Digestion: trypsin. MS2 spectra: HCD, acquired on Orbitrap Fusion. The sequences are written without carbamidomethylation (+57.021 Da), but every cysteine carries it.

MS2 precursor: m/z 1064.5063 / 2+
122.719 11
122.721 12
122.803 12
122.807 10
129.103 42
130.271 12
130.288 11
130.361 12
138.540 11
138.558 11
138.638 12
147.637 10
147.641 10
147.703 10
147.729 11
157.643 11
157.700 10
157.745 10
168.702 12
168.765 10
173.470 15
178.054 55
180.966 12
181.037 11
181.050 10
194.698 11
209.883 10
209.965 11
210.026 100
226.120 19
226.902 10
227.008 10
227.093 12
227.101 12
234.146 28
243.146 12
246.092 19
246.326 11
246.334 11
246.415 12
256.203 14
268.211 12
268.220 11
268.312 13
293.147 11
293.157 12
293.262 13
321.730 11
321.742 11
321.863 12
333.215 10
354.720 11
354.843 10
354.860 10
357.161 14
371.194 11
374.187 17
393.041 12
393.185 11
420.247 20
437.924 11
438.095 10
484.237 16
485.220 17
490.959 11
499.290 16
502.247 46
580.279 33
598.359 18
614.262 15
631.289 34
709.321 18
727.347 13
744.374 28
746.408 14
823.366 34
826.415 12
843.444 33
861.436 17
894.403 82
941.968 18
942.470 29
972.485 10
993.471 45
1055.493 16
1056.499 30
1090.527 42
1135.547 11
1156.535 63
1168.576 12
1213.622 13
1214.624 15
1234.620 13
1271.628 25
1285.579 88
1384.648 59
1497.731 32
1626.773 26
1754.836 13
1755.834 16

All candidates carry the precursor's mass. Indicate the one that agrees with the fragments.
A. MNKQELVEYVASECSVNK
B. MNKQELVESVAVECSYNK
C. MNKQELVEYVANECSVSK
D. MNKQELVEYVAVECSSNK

Option C. The counts of b and y ions that match are 19 for A, 14 for B, 24 for C and 19 for D.

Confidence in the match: 99%
Fragment matches: 129.103 is y1-H2O | 234.146 is y2 | 243.146 is int. NK | 246.092 is b2 | 333.215 is y3 | 357.161 is b3-NH3 | 371.194 is int. QEL | 374.187 is b3 | 420.247 is y4 | 484.237 is b4-H2O | 485.220 is b4-NH3 | 499.290 is int. KQEL | 502.247 is b4 | 580.279 is y5 | 614.262 is b5-NH3 | 631.289 is b5 | 709.321 is y6 | 727.347 is b6-NH3 | 744.374 is b6 | 823.366 is y7 | 826.415 is b7-NH3 | 843.444 is b7 | 894.403 is y8 | 941.968 is y16^2+ | 942.470 is y16^2+ 13C | 972.485 is b8 | 993.471 is y9 | 1135.547 is b9 | 1156.535 is y10 | 1234.620 is b10 | 1285.579 is y11 | 1384.648 is y12 | 1497.731 is y13 | 1626.773 is y14 | 1754.836 is y15 | 1755.834 is y15 13C